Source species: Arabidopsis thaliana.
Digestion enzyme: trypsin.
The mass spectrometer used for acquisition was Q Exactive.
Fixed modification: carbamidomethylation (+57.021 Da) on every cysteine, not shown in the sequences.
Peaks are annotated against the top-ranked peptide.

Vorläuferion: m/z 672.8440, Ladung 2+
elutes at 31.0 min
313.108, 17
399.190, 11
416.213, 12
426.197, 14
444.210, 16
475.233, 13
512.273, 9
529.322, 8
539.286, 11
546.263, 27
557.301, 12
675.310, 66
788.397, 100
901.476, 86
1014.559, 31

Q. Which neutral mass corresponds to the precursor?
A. The neutral mass is 1343.673 Da, from (m/z − 1.00728) × 2.

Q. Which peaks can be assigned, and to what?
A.
m/z 416.213: a5
m/z 426.197: b5-H2O
m/z 444.210: b5
m/z 475.233: y4
m/z 539.286: b6-H2O
m/z 546.263: y5
m/z 557.301: b6
m/z 675.310: y6
m/z 788.397: y7
m/z 901.476: y8
m/z 1014.559: y9

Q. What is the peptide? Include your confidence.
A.
1) GGSELLIEAGDQR: 99%